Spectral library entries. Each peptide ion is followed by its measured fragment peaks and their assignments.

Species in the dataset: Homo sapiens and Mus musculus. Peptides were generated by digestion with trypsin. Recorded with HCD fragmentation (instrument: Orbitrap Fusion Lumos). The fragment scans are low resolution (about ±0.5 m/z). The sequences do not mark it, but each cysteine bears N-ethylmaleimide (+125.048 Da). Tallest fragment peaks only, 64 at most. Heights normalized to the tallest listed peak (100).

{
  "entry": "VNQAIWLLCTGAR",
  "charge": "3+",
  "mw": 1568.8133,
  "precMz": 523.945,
  "x": [128.09, 129.17, 130.16, 136.08, 158.15, 159.11, 173.11, 175.04, 183.11, 186.19, 187.11, 197.11, 199.17, 200.12, 201.01, 202.17, 213.19, 227.10, 231.16, 241.28, 243.14, 248.14, 273.12, 298.19, 300.22, 303.18, 314.20, 342.22, 377.17, 382.14, 395.25, 396.30, 404.22, 410.29, 411.18, 413.26, 427.31, 467.78, 486.31, 490.10, 496.28, 502.12, 506.73, 515.63, 526.28, 545.18, 595.43, 606.17, 632.29, 633.29, 634.32, 665.46, 695.21, 712.42, 745.34, 746.39, 747.34, 779.48, 783.40, 787.49, 858.45, 859.46, 902.26, 1045.59],
  "height": [37, 18, 19, 18, 10, 42, 10, 27, 12, 11, 12, 11, 15, 10, 13, 12, 9, 12, 9, 16, 13, 16, 10, 15, 10, 16, 30, 32, 13, 11, 10, 16, 45, 11, 10, 32, 20, 10, 13, 13, 9, 10, 26, 45, 18, 16, 9, 9, 100, 28, 14, 10, 17, 21, 70, 37, 12, 17, 15, 10, 29, 15, 9, 14],
  "ann": ["", "", "", "", "", "immonium W", "", "y1", "", "a2", "", "b2-17", "", "", "", "", "", "", "", "", "", "", "", "", "", "y3", "a3", "b3", "", "", "b4-18", "", "y4", "", "", "b4 or b7(2+)", "", "", "", "", "", "", "", "", "b5", "", "", "", "y5", "y5 M+1", "", "", "", "b6", "y6", "y6 M+1", "", "", "", "", "y7", "y7 M+1", "", ""]
}
Match confidence: 99%

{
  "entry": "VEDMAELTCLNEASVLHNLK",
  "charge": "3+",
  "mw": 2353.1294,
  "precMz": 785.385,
  "x": [147.15, 157.11, 169.08, 200.13, 201.13, 229.16, 245.13, 285.19, 298.13, 299.19, 301.26, 318.18, 342.29, 344.15, 358.15, 414.28, 428.26, 429.19, 447.19, 448.20, 505.32, 511.35, 513.34, 514.28, 541.31, 542.23, 591.97, 624.45, 625.35, 640.39, 641.45, 642.45, 754.47, 755.46, 780.46, 810.54, 837.42, 838.45, 840.70, 881.50, 882.48, 885.54, 886.53, 897.67, 908.53, 909.49, 940.73, 954.38, 1007.55, 1008.56, 1010.59, 1011.62, 1014.63, 1015.58, 1063.80, 1085.61, 1124.63, 1125.61, 1182.69, 1183.70, 1184.65, 1237.68, 1465.81, 1566.80],
  "height": [19, 19, 23, 48, 100, 59, 22, 50, 29, 22, 46, 20, 31, 66, 20, 25, 31, 29, 23, 23, 29, 36, 29, 23, 44, 23, 62, 34, 26, 21, 39, 23, 50, 24, 19, 27, 70, 45, 21, 31, 25, 45, 27, 26, 77, 33, 22, 24, 62, 32, 24, 20, 40, 22, 20, 31, 46, 26, 80, 48, 22, 23, 24, 22],
  "ann": ["y1", "", "", "", "a2", "b2", "", "", "", "", "", "", "", "b3", "", "", "", "", "a4", "", "", "y4", "", "", "", "", "", "y5", "", "", "", "", "", "", "", "y7", "", "", "y14(2+)", "y8", "", "", "", "", "", "", "y16(2+)", "", "", "", "y9", "", "", "", "y18(2+)", "", "y10", "y10 M+1", "", "", "", "y11", "y12", "y13"]
}
Match confidence: 99%

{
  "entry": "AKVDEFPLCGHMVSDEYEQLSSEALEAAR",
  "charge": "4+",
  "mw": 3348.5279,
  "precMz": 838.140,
  "x": [175.17, 197.15, 200.21, 240.16, 246.18, 258.13, 293.09, 299.22, 317.22, 403.14, 414.30, 446.25, 447.28, 559.34, 630.29, 631.34, 661.99, 690.37, 691.29, 727.04, 759.44, 760.39, 777.26, 846.45, 847.48, 858.83, 878.14, 879.03, 893.55, 897.51, 915.37, 916.46, 928.98, 933.51, 934.50, 935.52, 942.63, 943.58, 1009.83, 1010.59, 1011.39, 1015.09, 1016.78, 1024.14, 1025.06, 1046.61, 1047.64, 1066.48, 1079.66, 1088.76, 1089.67, 1097.26, 1098.18, 1143.63, 1144.46, 1152.79, 1153.80, 1174.69, 1175.61, 1194.50, 1195.51, 1208.94, 1357.53, 1552.67],
  "height": [14, 5, 10, 11, 10, 6, 10, 6, 24, 5, 6, 22, 7, 29, 45, 12, 6, 15, 7, 7, 28, 10, 12, 49, 21, 5, 28, 13, 5, 11, 7, 6, 13, 100, 54, 14, 85, 33, 6, 15, 5, 9, 6, 59, 28, 27, 18, 6, 6, 54, 22, 16, 5, 6, 6, 50, 18, 8, 5, 8, 6, 5, 5, 5],
  "ann": ["y1", "", "b2", "", "y2", "", "", "", "y3", "", "b4", "y4", "y4 M+1", "y5", "y6", "y6 M+1", "b11(2+)", "b6", "b6 M+1", "", "y7", "y7 M+1", "b13(2+)", "y8", "y8 M+1", "", "b15(2+)", "", "", "", "", "", "", "y9", "y9 M+1", "", "b16(2+)", "", "", "", "", "", "", "b17(2+)", "", "y10", "y10 M+1", "", "b18-18(2+)", "b18(2+)", "", "", "", "b19-18(2+)", "", "b19(2+)", "", "y11", "y11 M+1", "", "", "b20(2+)", "", ""]
}
Match confidence: 99%

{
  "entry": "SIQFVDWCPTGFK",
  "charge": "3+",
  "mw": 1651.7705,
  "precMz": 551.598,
  "x": [130.18, 132.10, 147.15, 158.06, 159.14, 173.16, 174.12, 187.19, 199.20, 201.06, 202.02, 219.18, 231.19, 248.19, 256.25, 259.12, 274.17, 275.32, 276.14, 294.22, 302.11, 313.10, 325.13, 326.07, 329.21, 330.16, 351.22, 358.15, 362.17, 375.20, 376.18, 380.48, 389.44, 403.30, 421.26, 434.28, 448.21, 452.28, 453.23, 458.30, 462.26, 472.26, 473.32, 474.20, 476.23, 484.19, 490.26, 529.34, 530.31, 531.33, 549.30, 575.38, 603.29, 631.33, 690.33, 718.13, 777.37, 778.32, 779.20, 963.44, 964.53, 1060.49, 1078.48, 1079.50],
  "height": [5, 4, 14, 8, 37, 66, 4, 6, 5, 50, 5, 6, 4, 11, 6, 4, 12, 22, 8, 4, 9, 4, 4, 4, 31, 8, 19, 4, 4, 17, 5, 4, 7, 5, 4, 4, 5, 13, 4, 5, 7, 7, 11, 6, 12, 4, 7, 4, 4, 11, 100, 4, 5, 5, 5, 6, 35, 17, 4, 12, 5, 4, 12, 10],
  "ann": ["", "", "y1", "", "immonium W", "a2", "", "", "", "b2", "", "", "", "", "", "", "", "y5(2+)", "", "y2", "", "", "", "", "b3", "", "y3", "", "", "", "", "", "y6(2+)", "", "", "y4-18", "", "y4", "y4 M+1", "b4-18", "", "", "y7-18(2+)", "", "b4", "", "", "", "", "", "y5", "b5", "", "", "b6", "", "y6", "y6 M+1", "", "y7", "y7 M+1", "y8-18", "y8", "y8 M+1"]
}
Match confidence: 99%